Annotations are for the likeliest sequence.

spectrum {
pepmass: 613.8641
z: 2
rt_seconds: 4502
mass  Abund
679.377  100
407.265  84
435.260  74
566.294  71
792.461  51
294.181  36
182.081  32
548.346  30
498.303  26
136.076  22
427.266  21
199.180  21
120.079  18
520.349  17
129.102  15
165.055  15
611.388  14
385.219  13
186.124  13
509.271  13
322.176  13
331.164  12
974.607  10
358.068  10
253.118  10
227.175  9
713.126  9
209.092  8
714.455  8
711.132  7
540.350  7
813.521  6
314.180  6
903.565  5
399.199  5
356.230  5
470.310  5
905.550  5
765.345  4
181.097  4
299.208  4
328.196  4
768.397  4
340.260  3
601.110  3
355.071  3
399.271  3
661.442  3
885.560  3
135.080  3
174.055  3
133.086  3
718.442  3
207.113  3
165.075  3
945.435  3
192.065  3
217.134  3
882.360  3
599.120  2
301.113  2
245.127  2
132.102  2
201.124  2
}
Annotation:
679.38 y7
407.27 a4
435.26 b4
566.29 y6
792.46 y8
294.18 a3
182.08 y1
548.35 b5
136.08 Y immonium
199.18 int(LL-CO)
520.35 a5
186.12 int(GK)
509.27 y5
322.18 b3
974.61 b10
253.12 y2
227.18 int(LL)
209.09 b2
314.18 int(GKGA)
903.57 b9
356.23 int(IGKG)
905.55 y9
181.10 a2
299.21 int(IGK)
328.20 int(KGAA)
340.26 int(LLI)
885.56 b9-H2O
718.44 b7
192.07 b2-NH3
Best hit: [Gln->pyro-Glu]-QPLLIIGKGAAY
Probability: 99%
Formula: C59H95N13O15
Calculated mass: 1225.7071 Da
Precursor error: +5.4 ppm
Share of listed intensity explained: 73%
Backbone bonds with an ion: 9 of 11
Protein: 2-hydroxyacyl-CoA lyase 1 (HACL1, Q9UJ83)
Position in protein: 215-226
Protein's organism: Homo sapiens
Measured neutral mass: 1225.714 Da
Order not fixed by the main ion series: Q1-P2, K8-G9

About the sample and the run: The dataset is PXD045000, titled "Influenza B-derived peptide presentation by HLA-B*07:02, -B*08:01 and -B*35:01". Organism: Homo sapiens. Cryomilled cell lysis, HLA-I immunoaffinity purification with W6/32, acid elution, RP-HPLC fractionation pooled into 9 pools, iRT peptides spiked; DDA LC-MS/MS on Q Exactive Plus. Conditions of this sample: strain: C1R.B*35:01; material: B-lymphoblastoid cells; genotype: transfected with HLA-B*35:01; treatment: uninfected; extract: HLA class I peptides immunopurified with W6/32 antibody; fraction: pool 4. The spectra come from peptides that were not subjected to protease digestion.